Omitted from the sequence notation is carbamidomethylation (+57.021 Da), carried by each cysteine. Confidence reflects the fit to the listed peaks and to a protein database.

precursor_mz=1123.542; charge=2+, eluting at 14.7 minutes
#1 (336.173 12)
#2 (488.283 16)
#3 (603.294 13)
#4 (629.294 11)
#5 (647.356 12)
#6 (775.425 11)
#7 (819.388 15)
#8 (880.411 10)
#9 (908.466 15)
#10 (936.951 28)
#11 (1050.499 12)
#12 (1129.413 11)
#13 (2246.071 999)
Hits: {"NFIIGTFDATVYHM(ox)TVDGTK": "60%", "something unlisted": "40%"}
Observed mass: 2245.069 Da
Peak identities: {"2246.071": "precursor", "488.283": "b4", "908.466": "b8", "603.294": "y6-NH3", "1050.499": "b19 2+", "775.425": "b7-H2O"}

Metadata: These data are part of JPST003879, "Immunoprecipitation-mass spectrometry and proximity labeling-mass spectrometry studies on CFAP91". Species of origin: Mus musculus. The study asks which proteins interact with or lie close to the radial spoke 3 protein CFAP91 in mouse testis and sperm. Testis lysates from wild-type mice and from Cfap91 knockout mice rescued with a CFAP91-BioID2-3xFLAG transgene were immunoprecipitated with anti-FLAG. Sperm from the same genotypes were biotin-labelled and streptavidin pull-downs were analysed by LC-MS/MS. Conditions of this sample: method: nanoLC-MS/MS, timsTOF Pro. Digestion enzyme: trypsin.